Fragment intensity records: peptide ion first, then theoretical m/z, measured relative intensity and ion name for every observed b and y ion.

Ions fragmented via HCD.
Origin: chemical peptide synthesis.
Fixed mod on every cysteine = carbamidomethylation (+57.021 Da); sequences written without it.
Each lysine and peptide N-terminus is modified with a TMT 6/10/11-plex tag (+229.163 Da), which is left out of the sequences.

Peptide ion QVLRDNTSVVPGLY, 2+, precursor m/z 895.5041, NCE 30
182.081 [11] "y1"
295.165 [19] "y2"
352.187 [6] "y3"
358.229 [10] "b1"
449.239 [100] "y4"
457.297 [5] "b2"
528.804 [2] "b7++"
548.308 [10] "y5"
570.381 [3] "b3"
572.320 [31] "b8++"
621.854 [69] "b9++"
671.388 [90] "b10++"
719.914 [8] "b11++"
748.425 [31] "b12++"
804.967 [18] "b13++"
841.509 [6] "b5"
1143.632 [3] "b8"
1242.700 [16] "b9"
1333.711 [3] "y12"
1341.769 [40] "b10"
1432.779 [2] "y13"

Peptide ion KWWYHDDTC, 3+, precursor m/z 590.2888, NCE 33
179.048 [98] "y1"
280.096 [34] "y2"
294.218 [10] "b1++"
387.257 [12] "b2++"
395.123 [2] "y3"
480.297 [52] "b3++"
561.829 [100] "b4++"
587.428 [7] "b1"
630.358 [38] "b5++"
647.209 [7] "y5"
687.872 [41] "b6++"
745.385 [83] "b7++"
773.507 [2] "b2"
795.909 [14] "b8++"
810.272 [2] "y6"
959.587 [5] "b3"
1122.650 [7] "b4"

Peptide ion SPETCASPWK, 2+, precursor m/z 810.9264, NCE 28
317.202 [72] "b1"
376.276 [50] "y1"
543.298 [20] "b3"
562.355 [9] "y2"
644.345 [12] "b4"
652.829 [6] "y9++"
659.408 [100] "y3"
746.440 [42] "y4"
804.376 [20] "b5"
817.477 [17] "y5"
875.413 [24] "b6"
962.445 [43] "b7"
977.508 [13] "y6"
1059.498 [2] "b8"
1078.555 [20] "y7"
1207.598 [4] "y8"
1245.577 [7] "b9"
1304.651 [46] "y9"

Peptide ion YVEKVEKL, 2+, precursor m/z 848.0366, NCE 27
393.234 [25] "b1"
489.360 [47] "y2"
492.302 [12] "b2"
537.868 [33] "y5++"
602.389 [13] "y6++"
603.860 [18] "b6++"
618.402 [14] "y3"
621.345 [19] "b3"
651.924 [15] "y7++"
717.471 [12] "y4"
782.489 [100] "b7++"
978.602 [10] "b4"
1074.729 [14] "y5"
1077.671 [13] "b5"
1203.771 [14] "y6"
1206.714 [21] "b6"
1302.840 [18] "y7"

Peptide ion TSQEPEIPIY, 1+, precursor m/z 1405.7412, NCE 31
331.218 [5] "b1"
392.218 [7] "y3"
418.250 [5] "b2"
505.302 [1] "y4"
546.308 [13] "b3"
675.351 [59] "b4"
731.397 [2] "y6"
772.404 [6] "b5"
901.446 [100] "b6"
1014.531 [67] "b7"
1111.583 [5] "b8"
1224.667 [8] "b9"

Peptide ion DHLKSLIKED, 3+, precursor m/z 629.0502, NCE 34
134.045 [5] "y1"
345.197 [100] "b1"
476.803 [45] "b4++"
482.256 [26] "b2"
520.319 [29] "b5++"
576.861 [42] "b6++"
595.340 [17] "b3"
620.345 [33] "y3"
633.403 [32] "b7++"
645.905 [28] "y7++"
702.447 [29] "y8++"
770.977 [87] "y9++"
846.513 [12] "y5"
933.545 [23] "y6"

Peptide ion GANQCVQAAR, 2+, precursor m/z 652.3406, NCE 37
175.119 [100] "y1"
246.156 [12] "y2"
287.192 [20] "b1"
317.193 [19] "y3"
358.229 [12] "b2"
445.252 [19] "y4"
472.272 [21] "b3"
544.320 [16] "y5"
600.330 [53] "b4"
704.351 [14] "y6"
760.361 [91] "b5"
832.409 [19] "y7"
859.429 [69] "b6"
946.452 [13] "y8"
987.488 [48] "b7"
1017.489 [19] "y9"
1058.525 [33] "b8"

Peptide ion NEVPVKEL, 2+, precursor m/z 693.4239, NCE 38
344.213 [21] "b1"
407.765 [2] "y5++"
473.256 [100] "b2"
563.355 [20] "b6++"
572.324 [79] "b3"
618.402 [21] "y3"
627.877 [23] "b7++"
669.377 [6] "b4"
717.471 [5] "y4"
768.445 [11] "b5"
814.524 [90] "y5"
913.592 [14] "y6"
1042.635 [5] "y7"

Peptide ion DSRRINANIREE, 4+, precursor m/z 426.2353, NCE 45
148.060 [8] "y1"
248.815 [2] "b4+++"
277.103 [1] "y2"
294.669 [5] "b3++"
324.524 [2] "b6+++"
345.197 [100] "b1"
366.188 [3] "y6++"
372.719 [3] "b4++"
386.218 [8] "b8+++"
424.237 [1] "y10+++"
429.261 [3] "b5++"
432.229 [2] "b2"
433.204 [15] "y3"
453.248 [9] "y11+++"
486.283 [3] "b6++"
521.801 [3] "b7++"
546.288 [12] "y4"
557.802 [2] "y9++"
578.823 [7] "b8++"
588.330 [3] "b3"
635.365 [1] "b9++"
660.331 [8] "y5"
731.368 [4] "y6"
845.411 [2] "y7"

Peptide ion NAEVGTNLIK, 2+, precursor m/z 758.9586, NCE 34
344.213 [45] "b1"
376.276 [100] "y1"
415.250 [27] "b2"
489.360 [27] "y2"
544.293 [64] "b3"
602.444 [9] "y3"
643.361 [36] "b4"
700.383 [9] "b5"
716.487 [9] "y4"
874.556 [27] "y6"
915.473 [18] "b7"
973.624 [18] "y7"
1028.557 [18] "b8"
1141.641 [9] "b9"